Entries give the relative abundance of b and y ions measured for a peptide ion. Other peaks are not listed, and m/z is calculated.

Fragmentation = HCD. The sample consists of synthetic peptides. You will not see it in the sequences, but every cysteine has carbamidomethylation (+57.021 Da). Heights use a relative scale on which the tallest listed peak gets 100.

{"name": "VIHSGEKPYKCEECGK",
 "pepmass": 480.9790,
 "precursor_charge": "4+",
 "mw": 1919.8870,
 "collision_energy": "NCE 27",
 "mz": [213.160, 350.219, 364.165, 376.208, 390.835, 391.644, 455.691, 493.208, 524.566, 537.223, 570.252, 585.750, 607.947, 622.250, 623.315, 649.797, 742.829, 751.410, 782.281, 786.345, 910.376],
 "intensity": [5, 3, 2, 2, 9, 2, 1, 2, 9, 2, 100, 22, 23, 1, 4, 1, 2, 2, 2, 10, 1],
 "ion": ["b2", "b3", "y3", "b7²⁺", "y9³⁺", "y6²⁺", "y7²⁺", "y4", "y13³⁺", "y8²⁺", "y14³⁺", "y9²⁺", "y15³⁺", "y5", "b6", "y10²⁺", "y12²⁺", "b7", "y6", "y13²⁺", "y7"]}

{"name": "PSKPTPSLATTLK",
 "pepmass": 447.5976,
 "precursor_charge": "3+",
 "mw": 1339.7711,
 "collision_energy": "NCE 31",
 "mz": [147.113, 157.097, 185.092, 205.624, 260.197, 304.674, 313.187, 348.190, 361.245, 404.732, 410.240, 415.753, 440.250, 462.292, 466.277, 490.774, 511.287, 514.803, 533.329, 578.850, 622.366, 646.413, 695.372, 733.445, 808.456, 830.498, 879.493, 931.546, 1028.599],
 "intensity": [45, 22, 33, 2, 24, 8, 39, 12, 21, 13, 10, 72, 5, 44, 3, 3, 23, 12, 100, 7, 10, 55, 13, 77, 5, 58, 4, 4, 26],
 "ion": ["y1", "b3²⁺", "b2", "b4²⁺", "y2", "b6²⁺", "b3", "b7²⁺", "y3", "b8²⁺", "b4", "y8²⁺", "b9²⁺", "y4", "y9²⁺", "b10²⁺", "b5", "y10²⁺", "y5", "y11²⁺", "y12²⁺", "y6", "b7", "y7", "b8", "y8", "b9", "y9", "y10"]}

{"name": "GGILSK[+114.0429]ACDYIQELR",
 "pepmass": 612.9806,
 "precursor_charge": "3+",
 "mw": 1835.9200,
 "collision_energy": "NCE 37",
 "mz": [115.050, 175.119, 228.134, 273.156, 288.203, 341.218, 417.246, 428.250, 545.304, 658.388, 670.388, 705.346, 741.425, 748.862, 805.404, 821.452, 901.456, 936.479, 1016.483, 1096.509, 1167.546, 1179.546, 1409.684],
 "intensity": [3, 23, 46, 2, 42, 5, 27, 2, 100, 57, 2, 4, 3, 5, 1, 39, 1, 32, 4, 39, 59, 2, 1],
 "ion": ["b2", "y1", "b3", "y4²⁺", "y2", "b4", "y3", "b5", "y4", "y5", "b6", "y10²⁺", "b7", "y11²⁺", "y12²⁺", "y6", "b8", "y7", "b9", "y8", "y9", "b10", "y10"]}

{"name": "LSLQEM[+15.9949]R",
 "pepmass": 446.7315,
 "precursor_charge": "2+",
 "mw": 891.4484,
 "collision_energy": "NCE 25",
 "mz": [175.119, 201.123, 290.131, 314.207, 322.154, 346.673, 390.189, 442.266, 451.197, 571.309, 579.255, 692.340, 779.372],
 "intensity": [6, 55, 7, 2, 14, 60, 15, 3, 45, 2, 89, 89, 100],
 "ion": ["y1", "b2", "y4²⁺", "b3", "y2", "y5²⁺", "y6²⁺", "b4", "y3", "b5", "y4", "y5", "y6"]}